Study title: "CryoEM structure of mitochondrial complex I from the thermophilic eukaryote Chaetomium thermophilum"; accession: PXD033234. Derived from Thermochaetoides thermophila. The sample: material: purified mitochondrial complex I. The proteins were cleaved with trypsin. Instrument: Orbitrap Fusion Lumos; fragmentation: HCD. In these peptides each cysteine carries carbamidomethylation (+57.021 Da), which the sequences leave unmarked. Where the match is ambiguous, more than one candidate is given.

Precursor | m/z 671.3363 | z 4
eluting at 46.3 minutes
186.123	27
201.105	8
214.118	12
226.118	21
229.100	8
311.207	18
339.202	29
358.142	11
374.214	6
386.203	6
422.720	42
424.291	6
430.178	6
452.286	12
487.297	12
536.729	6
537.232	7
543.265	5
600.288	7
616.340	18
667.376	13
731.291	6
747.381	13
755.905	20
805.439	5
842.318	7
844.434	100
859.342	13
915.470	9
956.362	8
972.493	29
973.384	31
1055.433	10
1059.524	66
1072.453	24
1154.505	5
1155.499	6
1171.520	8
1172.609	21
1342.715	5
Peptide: NVQDGSEENVVPAGLISGAPMELQAR as its M+1 isotope
ID confidence: very strong, 99%
Alternative assignments: none in contention
Modified residues: none; Calculated mass: 2680.3126 Da; Cleavages seen: 15 of 25; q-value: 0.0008; Protein match: NADH dehydrogenase [ubiquinone] iron-sulfur protein 4, mitochondrial (CTHT_0039340, G0S3Y7); Species: Chaetomium thermophilum
What each peak is: 186.123 = a2; 201.105 = PM-CO internal; 214.118 = b2; 226.118 = PAG internal; 229.100 = PM internal; 339.202 = PAGL internal; 358.142 = PME internal; 374.214 = y3; 422.720 = y7^2; 452.286 = PAGLI internal; 487.297 = y4; 616.340 = y5; 747.381 = y6; 755.905 = y15^2; 805.439 = y16^2; 842.318 = b8-NH3; 844.434 = y7; 859.342 = b8; 915.470 = y8; 956.362 = b9-NH3; 972.493 = y9; 973.384 = b9; 1055.433 = b10-NH3; 1059.524 = y10; 1072.453 = b10; 1154.505 = b11-NH3; 1155.499 = b11-NH3 iso1; 1171.520 = b11; 1172.609 = y11; 1342.715 = y13